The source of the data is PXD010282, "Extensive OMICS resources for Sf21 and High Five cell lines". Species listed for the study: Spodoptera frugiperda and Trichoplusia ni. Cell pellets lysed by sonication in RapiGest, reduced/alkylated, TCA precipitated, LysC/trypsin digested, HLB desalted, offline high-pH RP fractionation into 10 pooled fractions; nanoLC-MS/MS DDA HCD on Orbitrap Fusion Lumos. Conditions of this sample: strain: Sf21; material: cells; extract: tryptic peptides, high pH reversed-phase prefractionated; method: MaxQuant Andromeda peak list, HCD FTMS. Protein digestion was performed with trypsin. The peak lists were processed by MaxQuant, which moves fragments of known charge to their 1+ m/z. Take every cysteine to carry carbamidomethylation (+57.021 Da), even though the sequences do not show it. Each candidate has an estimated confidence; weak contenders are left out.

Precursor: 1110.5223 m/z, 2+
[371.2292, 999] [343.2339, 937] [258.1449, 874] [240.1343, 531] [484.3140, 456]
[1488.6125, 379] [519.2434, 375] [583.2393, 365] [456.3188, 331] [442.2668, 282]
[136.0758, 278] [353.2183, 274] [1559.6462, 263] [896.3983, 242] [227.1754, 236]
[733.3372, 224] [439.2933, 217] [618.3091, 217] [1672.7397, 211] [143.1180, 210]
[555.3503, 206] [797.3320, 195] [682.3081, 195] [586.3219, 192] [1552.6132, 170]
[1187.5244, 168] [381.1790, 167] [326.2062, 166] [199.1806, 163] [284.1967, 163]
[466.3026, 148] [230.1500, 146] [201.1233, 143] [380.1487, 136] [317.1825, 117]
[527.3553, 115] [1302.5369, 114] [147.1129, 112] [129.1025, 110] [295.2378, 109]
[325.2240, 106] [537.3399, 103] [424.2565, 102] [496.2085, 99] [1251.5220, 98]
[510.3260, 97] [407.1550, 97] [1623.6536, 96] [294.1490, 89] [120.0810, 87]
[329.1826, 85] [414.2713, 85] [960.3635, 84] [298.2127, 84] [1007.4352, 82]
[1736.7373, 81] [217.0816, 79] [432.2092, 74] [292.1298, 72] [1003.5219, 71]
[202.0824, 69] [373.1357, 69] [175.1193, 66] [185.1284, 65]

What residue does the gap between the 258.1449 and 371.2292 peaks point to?
The gap amounts to 113.0843; the matching residue is leucine or isoleucine (L/I) at residue mass 113.0841.

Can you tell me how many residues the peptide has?
20 residues long.

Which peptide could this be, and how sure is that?
- LSGIILAGEDYQYDVSDSM[Oxidation]K, probability 0.99

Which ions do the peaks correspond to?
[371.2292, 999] [b4] [343.2339, 937] [a4] [258.1449, 874] [b3] [240.1343, 531] [b3-H2O] [484.3140, 456] [b5]
[1488.6125, 379] [y13-CH4SO] [519.2434, 375] [y5-CH4SO] [583.2393, 365] [y5] [456.3188, 331] [a5] [442.2668, 282] [unknown]
[136.0758, 278] [immonium Y] [353.2183, 274] [b4-H2O] [1559.6462, 263] [y14-CH4SO] [896.3983, 242] [y8-CH4SO] [227.1754, 236] [internal II]
[733.3372, 224] [y7-CH4SO] [439.2933, 217] [unknown] [618.3091, 217] [y6-CH4SO] [1672.7397, 211] [y15-CH4SO] [143.1180, 210] [unknown]
[555.3503, 206] [unknown] [797.3320, 195] [y7] [682.3081, 195] [y6] [586.3219, 192] [unknown] [1552.6132, 170] [y13]
[1187.5244, 168] [y10-CH4SO] [381.1790, 167] [y3] [326.2062, 166] [unknown] [199.1806, 163] [internal II-CO] [284.1967, 163] [internal GII]
[466.3026, 148] [b5-H2O] [230.1500, 146] [a3] [201.1233, 143] [b2] [380.1487, 136] [unknown] [317.1825, 117] [y3-CH4SO]
[527.3553, 115] [unknown] [1302.5369, 114] [unknown] [147.1129, 112] [y1] [129.1025, 110] [y1-H2O] [295.2378, 109] [unknown]
[325.2240, 106] [unknown] [537.3399, 103] [unknown] [424.2565, 102] [unknown] [496.2085, 99] [y4] [1251.5220, 98] [y10]
[510.3260, 97] [unknown] [407.1550, 97] [internal DYQ] [1623.6536, 96] [y14] [294.1490, 89] [y2] [120.0810, 87] [unknown]
[329.1826, 85] [unknown] [414.2713, 85] [unknown] [960.3635, 84] [unknown] [298.2127, 84] [internal ILA] [1007.4352, 82] [unknown]
[1736.7373, 81] [y15] [217.0816, 79] [unknown] [432.2092, 74] [y4-CH4SO] [292.1298, 72] [internal YQ] [1003.5219, 71] [unknown]
[202.0824, 69] [unknown] [373.1357, 69] [internal AGED] [175.1193, 66] [unknown] [185.1284, 65] [internal LA]

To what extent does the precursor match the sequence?
With a calculated m/z of 1110.5225, the error comes to -0.2 ppm.